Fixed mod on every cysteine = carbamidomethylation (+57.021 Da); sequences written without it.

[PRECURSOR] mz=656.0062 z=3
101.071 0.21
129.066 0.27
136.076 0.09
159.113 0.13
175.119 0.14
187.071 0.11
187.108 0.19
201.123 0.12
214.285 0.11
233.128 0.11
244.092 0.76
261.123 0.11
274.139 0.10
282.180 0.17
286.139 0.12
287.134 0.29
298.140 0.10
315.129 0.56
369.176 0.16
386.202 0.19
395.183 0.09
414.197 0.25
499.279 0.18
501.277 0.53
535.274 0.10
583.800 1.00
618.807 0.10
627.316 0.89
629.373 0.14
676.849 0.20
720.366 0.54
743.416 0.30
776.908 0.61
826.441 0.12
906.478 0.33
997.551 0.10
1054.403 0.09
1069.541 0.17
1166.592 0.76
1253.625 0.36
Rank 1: GADAVLSVSPYYNKPTQR
Chance of being right: 0.99
Precursor mass error: +0.6 ppm
Share of listed intensity explained: 91%
Bond coverage: 14 of 17
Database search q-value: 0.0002
Source protein: 4-hydroxy-tetrahydrodipicolinate synthase (dapA, B9L9Q7)
Residues: 95-112
Fragment assignments:
101.071 0.21 a2
129.066 0.27 b2
136.076 0.09 imm(Y)
159.113 0.13 internal SV-CO
175.119 0.14 y1
187.071 0.11 internal AD
187.108 0.19 internal SV
201.123 0.12 internal LS
214.285 0.11 none
233.128 0.11 internal PY-CO
244.092 0.76 b3
261.123 0.11 internal PY
274.139 0.10 internal SVS
282.180 0.17 none
286.139 0.12 internal DAV
287.134 0.29 a4
298.140 0.10 none
315.129 0.56 b4
369.176 0.16 none
386.202 0.19 a5
395.183 0.09 none
414.197 0.25 b5
499.279 0.18 none
501.277 0.53 y4
535.274 0.10 y8(2+)
583.800 1.00 y9(2+)
618.807 0.10 y10-NH3(2+)
627.316 0.89 y10(2+)
629.373 0.14 y5
676.849 0.20 y11(2+)
720.366 0.54 y12(2+)
743.416 0.30 y6
776.908 0.61 y13(2+)
826.441 0.12 y14(2+)
906.478 0.33 y7
997.551 0.10 none
1054.403 0.09 none
1069.541 0.17 y8
1166.592 0.76 y9
1253.625 0.36 y10

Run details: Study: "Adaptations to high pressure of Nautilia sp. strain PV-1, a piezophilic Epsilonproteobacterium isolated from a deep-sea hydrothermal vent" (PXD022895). The sample originates from Nautilia sp. PV-1. Cells lysed in Laemmli buffer with sonication and urea, SDS-PAGE gel bands trypsin-digested, peptides desalted on a precolumn and separated on a 75 µm nano column; label-free spectral counting on Q Exactive HF with nanoelectrospray. Sample conditions: strain: PV-1; material: cells; genome: NZ_CP026530. The proteins had been digested by trypsin. Measured on Q Exactive HF.